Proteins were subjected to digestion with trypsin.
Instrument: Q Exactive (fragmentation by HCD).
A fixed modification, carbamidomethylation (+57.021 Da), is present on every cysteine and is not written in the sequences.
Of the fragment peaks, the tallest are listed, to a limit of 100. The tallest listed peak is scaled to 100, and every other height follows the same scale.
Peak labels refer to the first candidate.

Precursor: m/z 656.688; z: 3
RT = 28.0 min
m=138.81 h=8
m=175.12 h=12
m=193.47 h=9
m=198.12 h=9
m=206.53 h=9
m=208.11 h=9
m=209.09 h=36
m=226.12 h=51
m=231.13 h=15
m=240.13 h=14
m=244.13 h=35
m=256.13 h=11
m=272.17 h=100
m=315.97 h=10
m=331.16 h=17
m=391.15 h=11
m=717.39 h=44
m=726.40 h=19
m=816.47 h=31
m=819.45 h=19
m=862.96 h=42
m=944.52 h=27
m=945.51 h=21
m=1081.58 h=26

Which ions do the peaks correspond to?
- y1, 175.12
- y2, 272.17
- y6, 717.39
- y7, 816.47
- y8, 944.52
- y9, 1081.58
- y12^2, 726.40
- y14^2, 819.45
- y15^2, 862.96
- b2, 244.13
- b3, 331.16
- b2-18, 226.12

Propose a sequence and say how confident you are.
  DKSSVLEKHQVSTKEPR | secure

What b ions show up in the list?
b2 and b3.

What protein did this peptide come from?
Protein HP-20 homolog (Q2KIT0), residues 134 to 150.

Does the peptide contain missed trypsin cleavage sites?
Missed cleavage count: 3; located after K2, K8 and K14.

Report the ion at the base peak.
mz=272.17; ion=y2; description=the last 2 residues (PR), charge 1+